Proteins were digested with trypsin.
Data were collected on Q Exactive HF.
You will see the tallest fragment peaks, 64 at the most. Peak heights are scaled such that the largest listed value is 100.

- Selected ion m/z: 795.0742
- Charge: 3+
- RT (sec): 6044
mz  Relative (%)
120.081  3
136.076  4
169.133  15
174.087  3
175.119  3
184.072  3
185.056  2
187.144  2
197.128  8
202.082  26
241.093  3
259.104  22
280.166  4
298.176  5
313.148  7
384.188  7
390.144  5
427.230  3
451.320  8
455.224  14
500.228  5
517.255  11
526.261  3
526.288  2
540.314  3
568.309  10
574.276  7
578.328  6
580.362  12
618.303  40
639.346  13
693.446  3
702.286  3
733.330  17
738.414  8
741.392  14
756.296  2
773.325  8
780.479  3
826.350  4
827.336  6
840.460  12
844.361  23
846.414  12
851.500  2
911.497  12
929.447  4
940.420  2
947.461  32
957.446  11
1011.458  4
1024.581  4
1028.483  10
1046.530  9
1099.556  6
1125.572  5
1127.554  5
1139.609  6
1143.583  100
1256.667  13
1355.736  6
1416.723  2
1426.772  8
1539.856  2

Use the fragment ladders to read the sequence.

Taking the precursor at m/z 795.0742 with its charge of 3+, we get a neutral mass of 2382.201 Da.

The y ions, taken from the C-terminus, build up from water plus a proton (19.018):
y1 175.119: +156.101 = R
y(n) 517.255: +342.136 = a gap (residues unknown)
y(n) 618.303: +101.048 = T
y(n) 733.330: +115.027 = D
y(n) 846.414: +113.084 = L/I
y(n) 947.461: +101.047 = T
y(n) 1046.530: +99.069 = V
y(n) 1143.583: +97.053 = P
y(n) 1256.667: +113.084 = L/I
y(n) 1355.736: +99.069 = V
y(n) 1426.772: +71.036 = A
y(n) 1539.856: +113.084 = L/I
Step from the last y ion to MH+: 843.35 = a gap (residues unknown)

From the N-terminus, the b series, with one proton (1.007) as its origin:
b2 202.082: +201.075 = a mass that would fit N + S
b3 259.104: +57.022 = G
b4 390.144: +131.040 = M
b(n) 702.286: +312.142 = a gap (residues unknown)
b(n) 773.325: +71.039 = A
b(n) 844.361: +71.036 = A
b(n) 957.446: +113.085 = L/I
b(n) 1028.483: +71.037 = A
b(n) 1127.554: +99.071 = V

These steps get as far as [gap 201.075]GM[gap 312.142]AALAVLPVTLDT[gap 342.136]R, leaving the gaps open. Any L could be I.

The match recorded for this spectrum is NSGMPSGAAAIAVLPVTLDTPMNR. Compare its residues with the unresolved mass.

201.075 = NS (calculated 201.075)
312.142 = PSGA (calculated 312.143)
342.136 = PMN (calculated 342.136)
Whole peptide: calculated 2382.204 Da, measured 2382.201.

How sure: 99%
Labelled peaks: [(175.12, "y1"), (517.26, "y4"), (618.30, "y5"), (733.33, "y6"), (846.41, "y7"), (947.46, "y8"), (1046.53, "y9"), (1143.58, "y10"), (1256.67, "y11"), (1355.74, "y12"), (1426.77, "y13"), (1539.86, "y14"), (202.08, "b2"), (259.10, "b3"), (390.14, "b4"), (702.29, "b8"), (773.33, "b9"), (844.36, "b10"), (957.45, "b11"), (1028.48, "b12"), (1127.55, "b13"), (500.23, "y4-NH3"), (929.45, "y8-H2O"), (1125.57, "y10-H2O"), (184.07, "b2-H2O"), (185.06, "b2-NH3"), (241.09, "b3-H2O"), (756.30, "b9-NH3"), (826.35, "b10-H2O"), (827.34, "b10-NH3"), (940.42, "b11-NH3"), (1011.46, "b12-NH3"), (174.09, "a2"), (1099.56, "a13"), (169.13, "int PV-CO"), (197.13, "int PV"), (280.17, "int PVT-H2O"), (298.18, "int PVT"), (313.15, "int PSGA"), (384.19, "int PSGAA"), (455.22, "int PSGAAA"), (526.29, "int PVTLD")]